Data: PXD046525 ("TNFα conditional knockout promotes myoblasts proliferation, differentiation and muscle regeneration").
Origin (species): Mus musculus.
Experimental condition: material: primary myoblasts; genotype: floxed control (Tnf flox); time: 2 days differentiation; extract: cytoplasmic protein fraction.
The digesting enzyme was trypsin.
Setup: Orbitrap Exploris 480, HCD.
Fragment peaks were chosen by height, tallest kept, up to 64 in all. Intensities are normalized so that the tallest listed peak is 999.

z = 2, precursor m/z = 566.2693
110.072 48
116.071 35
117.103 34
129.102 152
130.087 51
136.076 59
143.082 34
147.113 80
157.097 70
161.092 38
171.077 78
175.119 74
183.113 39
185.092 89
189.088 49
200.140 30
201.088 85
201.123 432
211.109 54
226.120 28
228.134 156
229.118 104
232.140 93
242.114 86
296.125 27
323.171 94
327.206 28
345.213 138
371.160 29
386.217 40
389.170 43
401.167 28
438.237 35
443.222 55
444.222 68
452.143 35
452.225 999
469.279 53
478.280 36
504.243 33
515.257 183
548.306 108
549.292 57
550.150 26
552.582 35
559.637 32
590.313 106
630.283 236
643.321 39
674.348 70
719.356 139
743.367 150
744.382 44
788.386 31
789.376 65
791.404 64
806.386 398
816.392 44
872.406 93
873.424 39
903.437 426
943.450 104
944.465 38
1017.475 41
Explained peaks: {"175.119": "y1", "232.140": "y2", "444.222": "y4", "515.257": "y5", "630.283": "y6", "743.367": "y7", "872.406": "y8", "943.450": "y9", "189.088": "b2", "389.170": "b4", "171.077": "b2-H2O", "242.114": "b3-H2O", "371.160": "b4-H2O", "161.092": "a2"}
Assignment: STAEIDAPDGR, secure, 99%
Molecular formula: C45H74N14O20
Precursor error: +3.2 ppm
Cleavages seen: 8 of 10
Protein: Dapper homolog 3 (Dact3, Q0PHV7)
Location: 456-466
Protein's organism: Mus musculus
Observed mass: 1130.524 Da
Probably mixed in: DLPSESSAPTK (2+, m/z 566.28): y1 147.113, b2 229.118, y3 345.213, y6 590.313, y7 719.356, y8 806.386, y9 903.437